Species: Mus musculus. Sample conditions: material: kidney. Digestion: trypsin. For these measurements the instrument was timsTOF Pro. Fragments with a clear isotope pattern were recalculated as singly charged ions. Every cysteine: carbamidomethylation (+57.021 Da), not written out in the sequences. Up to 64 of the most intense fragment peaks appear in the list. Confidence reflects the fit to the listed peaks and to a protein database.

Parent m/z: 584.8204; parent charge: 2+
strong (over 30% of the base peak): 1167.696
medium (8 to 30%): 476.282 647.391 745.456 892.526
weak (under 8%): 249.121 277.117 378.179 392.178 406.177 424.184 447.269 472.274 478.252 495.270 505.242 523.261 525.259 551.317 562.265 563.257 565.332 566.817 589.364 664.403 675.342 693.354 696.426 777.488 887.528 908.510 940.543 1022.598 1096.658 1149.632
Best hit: EFFVGLSK(hib)R
Reliability: fairly confident, 90%
Modified residues: hydroxyisobutyrylation on K8; Mass error: -2.2 ppm; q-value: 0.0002; Protein match: N(G),N(G)-dimethylarginine dimethylaminohydrolase 1 (Ddah1, Q9CWS0); Measured neutral mass: 1167.626 Da; Stretches of unproven order: E1-F2, S7-R9
Marked peaks: 476.28 y3, 589.36 y4, 745.46 y6, 892.53 y7, 277.12 b2, 424.18 b3, 523.26 b4, 693.35 b6, 406.18 b3-H2O, 505.24 b4-H2O, 562.27 b5-H2O, 675.34 b6-H2O, 249.12 a2, 472.27 internal GLSK(hib)